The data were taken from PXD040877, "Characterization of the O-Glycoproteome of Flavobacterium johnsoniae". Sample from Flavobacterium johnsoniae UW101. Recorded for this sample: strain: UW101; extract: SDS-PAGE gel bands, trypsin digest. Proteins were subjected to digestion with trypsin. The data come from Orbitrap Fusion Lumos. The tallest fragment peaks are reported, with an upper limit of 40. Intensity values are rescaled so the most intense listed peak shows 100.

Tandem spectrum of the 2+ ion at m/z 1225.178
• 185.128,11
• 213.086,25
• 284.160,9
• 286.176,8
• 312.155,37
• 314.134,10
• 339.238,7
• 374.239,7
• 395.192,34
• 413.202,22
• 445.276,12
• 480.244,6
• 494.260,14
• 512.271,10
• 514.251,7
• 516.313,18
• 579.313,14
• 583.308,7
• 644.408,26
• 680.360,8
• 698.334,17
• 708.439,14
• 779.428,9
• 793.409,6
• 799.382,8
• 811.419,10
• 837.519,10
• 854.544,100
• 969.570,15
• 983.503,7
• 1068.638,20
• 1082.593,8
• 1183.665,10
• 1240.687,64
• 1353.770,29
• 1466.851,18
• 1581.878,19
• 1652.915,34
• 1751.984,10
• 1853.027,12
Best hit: LATPDVTVADLIGDVDPIKAANLK (0.99)
Molecular formula: C109H185N27O36; Protein's organism: Flavobacterium johnsoniae; Precursor neutral mass: 2448.341 Da; Residues whose order the peaks leave open: L1-A2, P4-V6, P17-I18, N22-K24
Marked peaks:
• 185.128,11 [b2]
• 213.086,25 [PD internal]
• 284.160,9 [unknown]
• 286.176,8 [b3]
• 312.155,37 [PDV internal]
• 314.134,10 [TPD internal]
• 339.238,7 [PIK internal]
• 374.239,7 [y3]
• 395.192,34 [unknown]
• 413.202,22 [TPDV internal]
• 445.276,12 [y4]
• 480.244,6 [b5-H2O]
• 494.260,14 [unknown]
• 512.271,10 [PDVTV internal]
• 514.251,7 [unknown]
• 516.313,18 [y5]
• 579.313,14 [b6-H2O]
• 583.308,7 [PDVTVA internal]
• 644.408,26 [y6]
• 680.360,8 [b7-H2O]
• 698.334,17 [unknown]
• 708.439,14 [unknown]
• 779.428,9 [b8-H2O]
• 793.409,6 [unknown]
• 799.382,8 [unknown]
• 811.419,10 [unknown]
• 837.519,10 [y8-NH3]
• 854.544,100 [y8]
• 969.570,15 [y9]
• 983.503,7 [b10]
• 1068.638,20 [y10]
• 1082.593,8 [y21(2+)]
• 1183.665,10 [y11]
• 1240.687,64 [y12]
• 1353.770,29 [y13]
• 1466.851,18 [y14]
• 1581.878,19 [y15]
• 1652.915,34 [y16]
• 1751.984,10 [y17]
• 1853.027,12 [y18]